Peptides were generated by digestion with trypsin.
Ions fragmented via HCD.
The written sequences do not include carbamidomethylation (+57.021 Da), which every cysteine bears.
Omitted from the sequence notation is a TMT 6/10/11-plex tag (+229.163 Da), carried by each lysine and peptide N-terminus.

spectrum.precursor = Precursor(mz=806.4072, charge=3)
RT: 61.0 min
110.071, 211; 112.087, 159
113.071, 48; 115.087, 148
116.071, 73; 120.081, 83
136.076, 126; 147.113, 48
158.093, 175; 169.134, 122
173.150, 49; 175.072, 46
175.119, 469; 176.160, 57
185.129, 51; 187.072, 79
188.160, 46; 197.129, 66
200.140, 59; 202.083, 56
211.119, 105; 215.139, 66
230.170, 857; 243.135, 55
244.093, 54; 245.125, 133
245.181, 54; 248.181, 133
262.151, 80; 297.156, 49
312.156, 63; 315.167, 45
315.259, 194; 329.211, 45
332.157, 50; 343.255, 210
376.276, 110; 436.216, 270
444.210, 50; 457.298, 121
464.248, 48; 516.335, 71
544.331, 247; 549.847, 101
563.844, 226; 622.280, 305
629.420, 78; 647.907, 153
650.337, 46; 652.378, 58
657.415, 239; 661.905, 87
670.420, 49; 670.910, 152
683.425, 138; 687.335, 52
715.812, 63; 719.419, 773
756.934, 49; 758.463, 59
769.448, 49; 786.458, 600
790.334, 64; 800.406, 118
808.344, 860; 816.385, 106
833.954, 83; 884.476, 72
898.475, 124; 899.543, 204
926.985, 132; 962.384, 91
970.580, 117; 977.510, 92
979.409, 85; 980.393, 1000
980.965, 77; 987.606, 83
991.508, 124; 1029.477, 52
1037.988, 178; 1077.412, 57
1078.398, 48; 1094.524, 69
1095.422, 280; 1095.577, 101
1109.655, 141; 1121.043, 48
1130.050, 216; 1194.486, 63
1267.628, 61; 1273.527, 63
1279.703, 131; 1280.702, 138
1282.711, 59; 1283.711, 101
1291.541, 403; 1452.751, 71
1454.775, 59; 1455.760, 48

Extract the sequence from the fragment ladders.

Precursor record: m/z 806.4072 | charge 3+ | neutral mass 2416.200 Da.

y fragments, read from the C-terminus, starting with one water and one proton (19.018):
y1 175.119: +156.101 = R
y2 262.151: +87.032 = S
y4 436.216: +174.065 = perhaps S + S
y(n) 622.280: +186.064 = tentatively W, or A + D, or E + G, order unknown
y(n) 808.344: +186.064 = tentatively W, or A + D, or E + G, order unknown
y(n) 980.393: +172.049 = tentatively D + G, order unknown
y(n) 1095.422: +115.029 = D
y(n) 1194.486: +99.064 = V
y(n) 1291.541: +97.055 = P
Intact peptide (MH+) less the final y ion: 1125.67 = an open gap

The b ions, taken from the N-terminus, build up from a proton (1.007):
b1 343.255: +342.248 = L/I with the terminal +229.16
b2 457.298: +114.043 = N
b3 544.331: +87.033 = S
b4 657.415: +113.084 = L/I
b5 786.458: +129.043 = E
b6 899.543: +113.085 = L/I
b7 970.580: +71.037 = A

b 970.580 plus y 1291.541 differs from the neutral mass plus two protons by 156.09 = R

What the steps support is LNSLELARPVD[gap 172.049][gap 186.064][gap 186.064][gap 174.065]SR; they leave the rest open. Read L as L or I.

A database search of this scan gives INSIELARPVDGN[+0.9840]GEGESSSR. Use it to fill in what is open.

172.049: GN[+0.9840], 172.048 by calculation
186.064: GE, 186.064 by calculation
186.064: GE, 186.064 by calculation
174.065: SS, 174.064 by calculation
Whole peptide: calculated 2416.203 Da, measured 2416.200.

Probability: 0.99
Ions assigned:
175.119 → y_1 +R
262.151 → y_2 +S
436.216 → y_4 +SS
622.280 → y_6 +GE
808.344 → y_8 +GE
980.393 → y_10 +GN[+0.9840]
1095.422 → y_11 +D
1194.486 → y_12 +V
1291.541 → y_13 +P
816.385 → y_16^2+ +LAR
980.965 → y_19^2+ +SIE
1037.988 → y_20^2+ +N
343.255 → b_1 +I
457.298 → b_2 +N
544.331 → b_3 +S
657.415 → b_4 +I
786.458 → b_5 +E
899.543 → b_6 +L
970.580 → b_7 +A
563.844 → b_8^2+ +R
661.905 → b_10^2+ +PV
719.419 → b_11^2+ +D
833.954 → b_14^2+ +GN[+0.9840]G
898.475 → b_15^2+ +E
926.985 → b_16^2+ +G
991.508 → b_17^2+ +E
158.093 → y_1-NH3
245.125 → y_2-NH3
332.157 → y_3-NH3
790.334 → y_8-H2O
962.384 → y_10-H2O
1077.412 → y_11-H2O
1078.398 → y_11-NH3
1273.527 → y_13-H2O
715.812 → y_14-NH3^2+
1029.477 → y_20-NH3^2+
1109.655 → b_8-NH3
315.259 → a_1
516.335 → a_3
629.420 → a_4
758.463 → a_5
800.406 → parent-H2O^3+
169.134 → internal PV-CO
175.072 → internal SS
185.129 → internal LA
187.072 → internal GE
197.129 → internal PV
202.083 → internal NS
215.139 → internal IE-CO
243.135 → internal IE
244.093 → internal GEG
297.156 → internal NSI-H2O
312.156 → internal PVD
315.167 → internal NSI
444.210 → internal NSIE
112.087 → immonium R-NH3
230.170 → cleaved tag